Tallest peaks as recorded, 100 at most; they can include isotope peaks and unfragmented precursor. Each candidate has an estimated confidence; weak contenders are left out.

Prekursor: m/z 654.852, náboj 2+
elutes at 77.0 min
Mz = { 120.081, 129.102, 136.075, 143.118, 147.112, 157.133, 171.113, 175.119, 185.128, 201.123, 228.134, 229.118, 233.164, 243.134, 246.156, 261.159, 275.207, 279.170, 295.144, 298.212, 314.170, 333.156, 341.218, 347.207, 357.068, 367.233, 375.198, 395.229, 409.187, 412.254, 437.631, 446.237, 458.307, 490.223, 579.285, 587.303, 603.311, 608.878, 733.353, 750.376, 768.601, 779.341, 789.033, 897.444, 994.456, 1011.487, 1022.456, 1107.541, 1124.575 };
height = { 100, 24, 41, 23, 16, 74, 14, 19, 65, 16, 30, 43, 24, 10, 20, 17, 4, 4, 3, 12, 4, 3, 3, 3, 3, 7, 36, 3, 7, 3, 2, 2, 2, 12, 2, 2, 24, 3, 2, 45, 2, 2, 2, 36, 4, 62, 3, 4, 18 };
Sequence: ALINFFLDEAR
How sure: 99%
Competing matches: none in contention
Modified residues: none | Theoretical neutral mass: 1307.6874 Da | Share of listed intensity explained: 79% | Bonds covered: 9 of 10 | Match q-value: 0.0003 | Observed mass: 1307.689 Da | Order taken from the database: A1-L2
Assigned peaks:
- y1, 175.119
- y2, 246.156
- y3, 375.198
- y4, 490.223
- y5, 603.311
- y6, 750.376
- y7, 897.444
- y8, 1011.487
- y9, 1124.575
- b2, 185.128
- b3, 298.212
- b4, 412.254
- y6-NH3, 733.353
- y8-NH3, 994.456
- y9-NH3, 1107.541
- b4-NH3, 395.229
- a2, 157.133
- int LD-CO, 201.123
- int IN, 228.134
- int LD, 229.118
- int FL-CO, 233.164
- int FL, 261.159
- int FF, 295.144
- int LIN, 341.218
- int NFF, 409.187
- Imm-F, 120.081

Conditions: Digestion of the proteins employed trypsin. Instrument for these spectra: Q Exactive HF.